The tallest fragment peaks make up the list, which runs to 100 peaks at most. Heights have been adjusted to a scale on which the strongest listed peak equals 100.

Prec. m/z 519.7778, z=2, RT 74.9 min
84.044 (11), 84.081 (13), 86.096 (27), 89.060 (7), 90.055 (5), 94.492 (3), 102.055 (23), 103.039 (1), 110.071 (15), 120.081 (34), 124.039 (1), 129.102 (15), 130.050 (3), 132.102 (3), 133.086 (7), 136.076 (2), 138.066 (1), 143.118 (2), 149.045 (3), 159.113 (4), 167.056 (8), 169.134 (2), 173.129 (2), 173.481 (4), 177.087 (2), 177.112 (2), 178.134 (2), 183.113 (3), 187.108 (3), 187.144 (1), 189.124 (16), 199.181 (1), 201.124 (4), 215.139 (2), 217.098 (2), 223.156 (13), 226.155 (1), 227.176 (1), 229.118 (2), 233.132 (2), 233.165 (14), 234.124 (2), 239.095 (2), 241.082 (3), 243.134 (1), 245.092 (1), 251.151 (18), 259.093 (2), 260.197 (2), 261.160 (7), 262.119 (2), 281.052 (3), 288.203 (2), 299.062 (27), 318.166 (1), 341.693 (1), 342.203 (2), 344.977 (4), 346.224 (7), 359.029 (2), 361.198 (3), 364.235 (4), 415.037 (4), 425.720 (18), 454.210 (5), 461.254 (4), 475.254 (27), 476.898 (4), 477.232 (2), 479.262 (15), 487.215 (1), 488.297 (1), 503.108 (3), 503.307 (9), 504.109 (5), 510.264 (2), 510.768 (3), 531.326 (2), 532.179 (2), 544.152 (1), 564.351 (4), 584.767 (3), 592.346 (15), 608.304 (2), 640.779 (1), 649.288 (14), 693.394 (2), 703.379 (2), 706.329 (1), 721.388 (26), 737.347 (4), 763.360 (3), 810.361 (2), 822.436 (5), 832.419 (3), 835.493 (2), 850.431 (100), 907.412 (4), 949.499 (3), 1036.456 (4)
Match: HLLDLEEVA
Assignment confidence: 99%
Other contenders: none
PTMs: none; Molecular formula: C46H75N11O16; Calculated monoisotopic mass: 1037.5393 Da; Bonds covered: 7 of 8; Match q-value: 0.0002; Order taken from the database: H1-L2
Fragment matches: immonium E-H2O = 84.04, immonium L/I = 86.10, y1 = 90.06, immonium E = 102.06, immonium H = 110.07, y2 = 189.12, int LL-CO = 199.18, int LD-CO = 201.12, int LE-CO = 215.14, a2 = 223.16, int LL = 227.18, int LD = 229.12, int EE-H2O = 241.08, int LE = 243.13, b2 = 251.15, int EE = 259.09, y3 = 318.17, int LLD = 342.20, b3-H2O = 346.22, b6^2+ = 361.20, b3 = 364.24, b7^2+ = 425.72, b4-H2O = 461.25, b8^2+ = 475.25, b4 = 479.26, precursor-H2O^2+ = 510.77, a5 = 564.35, b5 = 592.35, a6 = 693.39, b6-H2O = 703.38, b6 = 721.39, a7 = 822.44, b7-H2O = 832.42, b7 = 850.43, b8 = 949.50

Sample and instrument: The sample was taken from Homo sapiens. Sample details: run type: fraction series; strain: SK-N-MC expressing HLA-A*02:01; material: cells; health: Ewing sarcoma; treatment: interferon gamma; dose: 100 IU/mL; time: 24 h; extract: HLA class I peptides (bb7.2 immunoprecipitation); fraction: 4. The analysis was done without digesting the sample with a protease. MS2 spectra: HCD, acquired on Orbitrap Fusion.